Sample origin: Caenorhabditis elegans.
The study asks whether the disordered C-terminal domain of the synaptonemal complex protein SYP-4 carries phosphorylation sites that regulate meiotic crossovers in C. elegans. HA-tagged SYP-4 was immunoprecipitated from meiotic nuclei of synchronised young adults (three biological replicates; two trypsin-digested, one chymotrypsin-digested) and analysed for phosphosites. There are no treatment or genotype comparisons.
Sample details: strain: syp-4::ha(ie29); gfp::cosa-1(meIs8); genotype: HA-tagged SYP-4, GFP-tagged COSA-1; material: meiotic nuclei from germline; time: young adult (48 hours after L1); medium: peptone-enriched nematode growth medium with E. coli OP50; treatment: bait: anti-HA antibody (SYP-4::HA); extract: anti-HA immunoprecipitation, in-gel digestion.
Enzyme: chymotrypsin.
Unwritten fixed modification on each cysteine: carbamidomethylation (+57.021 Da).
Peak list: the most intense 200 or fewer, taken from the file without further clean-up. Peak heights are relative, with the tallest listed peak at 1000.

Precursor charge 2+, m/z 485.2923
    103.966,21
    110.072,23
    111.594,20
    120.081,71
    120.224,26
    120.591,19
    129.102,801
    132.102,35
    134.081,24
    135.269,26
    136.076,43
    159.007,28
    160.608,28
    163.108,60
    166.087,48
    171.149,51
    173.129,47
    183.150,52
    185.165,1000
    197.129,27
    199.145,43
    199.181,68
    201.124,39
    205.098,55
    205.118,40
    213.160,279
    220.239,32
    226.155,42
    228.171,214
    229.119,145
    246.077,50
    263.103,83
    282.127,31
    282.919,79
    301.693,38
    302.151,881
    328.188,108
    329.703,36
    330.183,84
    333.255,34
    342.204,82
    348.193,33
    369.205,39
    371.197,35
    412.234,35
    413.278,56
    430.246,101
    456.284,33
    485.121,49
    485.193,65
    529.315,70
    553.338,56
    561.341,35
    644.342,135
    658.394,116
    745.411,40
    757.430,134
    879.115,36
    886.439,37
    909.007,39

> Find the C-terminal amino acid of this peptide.
Tryptophan (W).

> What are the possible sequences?
VILDVKPW, almost certain

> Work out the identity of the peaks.
185.165	a2
201.124	internal-LD-CO
205.098	y1
213.160	b2
226.155	internal-KP
228.171	internal-VK
229.119	internal-LD
302.151	y2
328.188	internal-LDV
342.204	internal-ILD
412.234	y3-H2O
430.246	y3
456.284	internal-LDVK
529.315	y4
644.342	y5
757.430	y6

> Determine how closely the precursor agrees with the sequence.
The deviation from the calculated m/z of 485.2920 is +0.6 ppm.

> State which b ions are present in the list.
b2.